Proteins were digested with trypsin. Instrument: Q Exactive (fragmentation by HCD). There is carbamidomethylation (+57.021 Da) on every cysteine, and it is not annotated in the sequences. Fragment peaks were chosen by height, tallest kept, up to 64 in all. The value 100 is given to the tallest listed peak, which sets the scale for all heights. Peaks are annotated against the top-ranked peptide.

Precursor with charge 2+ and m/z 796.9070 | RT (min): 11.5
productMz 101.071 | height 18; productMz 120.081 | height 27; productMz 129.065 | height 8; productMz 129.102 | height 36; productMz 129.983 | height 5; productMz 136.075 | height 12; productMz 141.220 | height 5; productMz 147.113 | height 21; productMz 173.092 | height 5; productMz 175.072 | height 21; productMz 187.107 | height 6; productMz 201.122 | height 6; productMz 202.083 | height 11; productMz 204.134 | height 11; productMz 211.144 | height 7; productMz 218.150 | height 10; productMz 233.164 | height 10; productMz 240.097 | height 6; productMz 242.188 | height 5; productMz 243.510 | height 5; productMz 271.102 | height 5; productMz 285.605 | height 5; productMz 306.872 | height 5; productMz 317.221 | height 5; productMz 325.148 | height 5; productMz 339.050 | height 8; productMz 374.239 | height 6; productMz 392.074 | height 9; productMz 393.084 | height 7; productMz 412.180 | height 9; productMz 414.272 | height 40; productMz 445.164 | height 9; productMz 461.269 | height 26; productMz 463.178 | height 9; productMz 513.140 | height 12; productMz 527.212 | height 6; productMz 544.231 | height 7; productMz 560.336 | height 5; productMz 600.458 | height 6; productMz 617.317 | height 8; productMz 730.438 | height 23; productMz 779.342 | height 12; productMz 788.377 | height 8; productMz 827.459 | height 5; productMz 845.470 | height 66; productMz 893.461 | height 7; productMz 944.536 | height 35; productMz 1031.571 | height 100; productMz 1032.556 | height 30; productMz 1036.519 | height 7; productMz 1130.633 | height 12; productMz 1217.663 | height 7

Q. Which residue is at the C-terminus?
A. Lysine [K].

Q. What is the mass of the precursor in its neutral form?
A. (m/z − 1.00728) × 2 = 1591.799 Da.

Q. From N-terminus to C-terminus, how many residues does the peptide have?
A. Length: 17 residues.

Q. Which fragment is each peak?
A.
- y1+, 147.113
- y2+, 218.150
- y3+, 317.221
- y4+, 374.239
- y5+, 461.269
- y6+, 560.336
- y8+, 730.438
- y9+, 845.470
- y10+, 944.536
- y11+, 1031.571
- y12+, 1130.633
- y13+, 1217.663
- b2+, 175.072
- b5+, 463.178
- y1-H2O+, 129.102
- y2-NH3+, 201.122
- y9-H2O+, 827.459
- b5-H2O+, 445.164
- b6-H2O+, 544.231
- internal SV, 187.107
- internal SN, 202.083

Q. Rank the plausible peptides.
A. SSSNSVSVN[Deamidated]GIVSGVAK
Probability: 0.99

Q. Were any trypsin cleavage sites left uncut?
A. There are none.